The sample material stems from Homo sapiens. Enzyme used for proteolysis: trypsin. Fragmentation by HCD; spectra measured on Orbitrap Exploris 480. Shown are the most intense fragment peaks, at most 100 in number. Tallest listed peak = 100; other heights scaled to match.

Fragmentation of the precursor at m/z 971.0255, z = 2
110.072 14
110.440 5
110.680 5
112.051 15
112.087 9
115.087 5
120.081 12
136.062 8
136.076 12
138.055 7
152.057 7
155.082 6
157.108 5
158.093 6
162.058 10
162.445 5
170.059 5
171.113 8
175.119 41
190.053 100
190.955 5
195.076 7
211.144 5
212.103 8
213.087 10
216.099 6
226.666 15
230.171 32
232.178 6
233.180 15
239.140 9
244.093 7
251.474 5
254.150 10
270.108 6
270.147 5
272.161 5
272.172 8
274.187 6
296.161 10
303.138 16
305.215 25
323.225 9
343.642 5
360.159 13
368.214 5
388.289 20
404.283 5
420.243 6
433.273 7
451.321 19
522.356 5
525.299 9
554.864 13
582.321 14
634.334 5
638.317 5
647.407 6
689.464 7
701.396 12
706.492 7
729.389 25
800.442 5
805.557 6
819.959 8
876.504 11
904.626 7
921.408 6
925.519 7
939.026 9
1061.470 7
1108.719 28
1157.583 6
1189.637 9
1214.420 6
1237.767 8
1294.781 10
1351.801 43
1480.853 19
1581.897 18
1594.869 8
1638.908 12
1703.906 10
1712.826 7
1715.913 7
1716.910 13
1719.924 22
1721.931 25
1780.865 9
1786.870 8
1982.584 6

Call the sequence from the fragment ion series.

Precursor (2+) at m/z 971.0255: neutral mass 1940.036 Da.

Start at 19.018 (water plus a proton) and follow the y series from the C-terminus:
y1 175.119: +156.101 = R
y2 274.187: +99.068 = V
y3 706.492: +432.305 = K(+304.21)
y4 805.557: +99.065 = V
y5 904.626: +99.069 = V
y7 1108.719: +204.093 = tentatively F + G, order unknown
y8 1237.767: +129.048 = E
y9 1294.781: +57.014 = G
y10 1351.801: +57.020 = G
y11 1480.853: +129.052 = E
y12 1581.897: +101.044 = T
y13 1638.908: +57.011 = G
From the end of the y ladder to the whole peptide (MH+): 302.14 = residues not identified by this step

b ladder as read from the N-terminus, with a proton (1.007) as the base:
b1 190.053: +189.046 = M(+15.99) with the terminal +42.01
b2 303.138: +113.085 = L/I
b3 360.159: +57.021 = G

Combined: (ac)-M(ox)LGTEGGE[204.093 Da]VVK(tmtpro)VR. These steps give only the mass of each gap. L is written for L/I.

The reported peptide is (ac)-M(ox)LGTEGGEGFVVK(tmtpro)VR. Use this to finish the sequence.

Gap 204.093 -> GF (204.090)
Whole peptide: calculated 1940.036 Da, measured 1940.036.

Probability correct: 0.99
Annotated peaks: 112.087 imm. R-NH3, 120.081 imm. F, 157.108 y1-H2O, 158.093 y1-NH3, 162.058 a1, 175.119 y1, 190.053 b1, 239.140 b2-CH4SO, 244.093 int EGG, 254.150 int LGT-H2O, 272.161 int LGT, 274.187 y2, 296.161 b3-CH4SO, 303.138 b2, 305.215 tag ion, 360.159 b3, 554.864 y7++, 689.464 y3-NH3, 706.492 y3, 805.557 y4, 819.959 y13++, 876.504 y14++, 904.626 y5, 939.026 p-CH4SO++, 1108.719 y7, 1237.767 y8, 1294.781 y9, 1351.801 y10, 1480.853 y11, 1581.897 y12, 1638.908 y13